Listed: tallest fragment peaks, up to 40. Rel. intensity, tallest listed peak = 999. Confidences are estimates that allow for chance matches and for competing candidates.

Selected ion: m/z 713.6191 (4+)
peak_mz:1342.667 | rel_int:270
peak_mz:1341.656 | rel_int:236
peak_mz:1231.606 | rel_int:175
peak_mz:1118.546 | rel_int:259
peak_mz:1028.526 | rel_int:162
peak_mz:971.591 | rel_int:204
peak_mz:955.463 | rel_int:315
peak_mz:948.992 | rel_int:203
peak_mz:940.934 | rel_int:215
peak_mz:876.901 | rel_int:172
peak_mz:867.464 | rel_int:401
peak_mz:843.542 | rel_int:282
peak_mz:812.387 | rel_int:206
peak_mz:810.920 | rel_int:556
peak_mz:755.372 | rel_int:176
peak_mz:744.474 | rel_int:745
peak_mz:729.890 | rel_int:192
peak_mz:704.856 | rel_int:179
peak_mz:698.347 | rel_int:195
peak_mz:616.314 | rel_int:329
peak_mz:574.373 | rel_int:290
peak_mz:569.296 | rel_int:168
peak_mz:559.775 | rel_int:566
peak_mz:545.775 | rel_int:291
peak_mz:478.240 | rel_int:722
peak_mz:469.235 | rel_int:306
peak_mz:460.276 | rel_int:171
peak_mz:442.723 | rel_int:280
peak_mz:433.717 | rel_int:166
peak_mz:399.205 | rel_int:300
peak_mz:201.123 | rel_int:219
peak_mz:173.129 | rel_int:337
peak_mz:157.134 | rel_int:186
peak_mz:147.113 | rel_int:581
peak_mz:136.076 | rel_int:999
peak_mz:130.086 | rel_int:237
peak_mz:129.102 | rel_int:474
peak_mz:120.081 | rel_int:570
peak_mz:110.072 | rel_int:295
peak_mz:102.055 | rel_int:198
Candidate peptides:
* AGFRHIDSAYLYNNEEQVGLAIRSK (prob. 90%)
Formula: C126H195N37O39 | Error: +2.1 ppm | Intensity explained: 77% | Bond coverage: 11 of 24
Labelled peaks:
mz,ion
147.113,y1
574.373,y5
744.474,y7
843.542,y8
971.591,y9
810.920,y14^2
867.464,y15^2
948.992,y16^2
569.296,b5
399.205,b7^2
442.723,b8^2
955.463,b9
478.240,b9^2
1118.546,b10
559.775,b10^2
1231.606,b11
616.314,b11^2
940.934,b16^2
129.102,y1-H2O
130.086,y1-NH3
433.717,b8-H2O^2
469.235,b9-H2O^2
102.055,immonium E
110.072,immonium H
120.081,immonium F
136.076,immonium Y

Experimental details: Species: Homo sapiens. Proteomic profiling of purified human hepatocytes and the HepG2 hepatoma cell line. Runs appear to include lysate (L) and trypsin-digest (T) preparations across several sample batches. Sample conditions: method: Q Exactive, LC-MS/MS. Note that fragmentation was by HCD.